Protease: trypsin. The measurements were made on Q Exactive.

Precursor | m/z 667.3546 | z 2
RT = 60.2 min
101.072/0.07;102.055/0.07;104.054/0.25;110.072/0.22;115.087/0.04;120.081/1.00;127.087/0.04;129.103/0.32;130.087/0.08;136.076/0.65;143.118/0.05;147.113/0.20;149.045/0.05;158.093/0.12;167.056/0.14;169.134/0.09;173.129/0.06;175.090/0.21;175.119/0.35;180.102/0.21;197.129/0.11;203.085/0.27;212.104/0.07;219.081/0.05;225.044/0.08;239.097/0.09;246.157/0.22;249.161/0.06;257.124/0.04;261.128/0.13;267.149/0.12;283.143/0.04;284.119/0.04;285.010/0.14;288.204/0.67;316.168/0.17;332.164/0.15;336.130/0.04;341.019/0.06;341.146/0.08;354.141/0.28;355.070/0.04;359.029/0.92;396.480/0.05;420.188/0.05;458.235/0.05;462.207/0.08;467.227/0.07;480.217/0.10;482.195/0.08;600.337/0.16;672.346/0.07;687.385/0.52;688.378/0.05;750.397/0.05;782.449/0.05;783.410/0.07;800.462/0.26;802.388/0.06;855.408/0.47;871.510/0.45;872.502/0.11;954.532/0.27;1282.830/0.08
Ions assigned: 175.119: y1+ +R | 288.204: y2+ +L | 687.385: y6+ | 800.462: y7+ +L | 871.510: y8+ +A | 203.085: b2+ +MA | 316.168: b3+ +L | 158.093: y1-NH3+ | 782.449: y7-H2O+ | 175.090: a2+ | 332.164: int ALM(+15.99) | 104.054: imm(M)
Candidate: MALM(+15.99)ALGLNDLR (90%); M(+15.99)ALMALGLNDLR (10%)
The fragments leave the site open.
Error: +3.9 ppm | Intensity explained: 31% | Bond coverage: 7 of 11 | Stretches of unproven order: M1-A2, G7-D10